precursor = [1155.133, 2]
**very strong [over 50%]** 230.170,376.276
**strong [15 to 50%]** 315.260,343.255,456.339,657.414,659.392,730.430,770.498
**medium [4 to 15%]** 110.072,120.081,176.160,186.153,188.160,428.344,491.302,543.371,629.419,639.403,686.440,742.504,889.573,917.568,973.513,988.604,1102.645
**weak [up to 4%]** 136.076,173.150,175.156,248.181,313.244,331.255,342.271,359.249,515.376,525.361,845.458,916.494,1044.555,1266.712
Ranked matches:
#1 (tmt)-LLSNLFANYAGADAPADK(tmt) - confident
Modified residues: a TMT 6/10/11-plex tag on the N-terminus and a TMT 6/10/11-plex tag on K18
Share of listed intensity explained: 90%
Cleavages seen: 16 of 17
Protein match: Myosin-7 (Myh7, Q91Z83)
Location: 616-633
Taxon: Mus musculus
Neutral mass: 2308.251 Da
Stretches of unproven order: P15-A16
Annotated peaks: intact tag 230.170, y1 376.276, b1 343.255, y4 659.392, b4 657.414, y5 730.430, b2 456.339, b5 770.498, a1 315.260, b3 543.371, b6 917.568, y2 491.302, a5 742.504, y8 973.513, a4 629.419, b4-18 639.403, b8 1102.645, b7 988.604, a2 428.344, immonium F 120.081, a6 889.573, y6 845.458, immonium Y 136.076, y9 1044.555, y1-17 359.249, a3 515.376, y7 916.494, b3-18 525.361

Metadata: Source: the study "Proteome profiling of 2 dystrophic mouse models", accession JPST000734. Sampled organism(s): Mus musculus. Conditions of this sample: strain: C57BL/6 background; material: tibialis anterior muscle; health: mixed: healthy and Duchenne muscular dystrophy models; time: 16 weeks of age; multiplexed genotypes: wild type, mdx, mdx52 (3 mice each); fraction: IEF fraction 33. The peptides come from proteins digested with trypsin. The fragmentation method was HCD, and the measurements were made on Q Exactive.